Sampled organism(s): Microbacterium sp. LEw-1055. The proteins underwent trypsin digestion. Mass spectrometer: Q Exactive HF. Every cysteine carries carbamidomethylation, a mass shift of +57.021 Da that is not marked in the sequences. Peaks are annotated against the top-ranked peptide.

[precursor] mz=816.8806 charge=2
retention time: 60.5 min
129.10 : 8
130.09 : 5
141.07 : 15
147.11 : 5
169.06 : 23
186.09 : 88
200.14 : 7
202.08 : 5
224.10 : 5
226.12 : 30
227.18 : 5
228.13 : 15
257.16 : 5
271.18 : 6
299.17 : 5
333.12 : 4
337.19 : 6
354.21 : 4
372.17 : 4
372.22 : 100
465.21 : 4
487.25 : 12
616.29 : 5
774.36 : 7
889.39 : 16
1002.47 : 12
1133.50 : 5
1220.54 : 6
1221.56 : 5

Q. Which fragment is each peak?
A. y1+ (147.11); y3+ (372.22); y4+ (487.25); y5+ (616.29); y7+ (774.36); y8+ (889.39); y9+ (1002.47); y10+ (1133.50); y11+ (1220.54); b2+ (186.09); b3+ (299.17); y1-H2O+ (129.10); y1-NH3+ (130.09); y2-H2O+ (257.16); y3-H2O+ (354.21); b2-NH3+ (169.06); a3+ (271.18); internal-NI-CO (200.14); internal-NS (202.08); internal-PQ (226.12); internal-NI (228.13); internal-NSM (333.12)

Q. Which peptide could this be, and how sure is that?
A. {"ANINSMLDSAEDPQK": "almost certain, 99%"}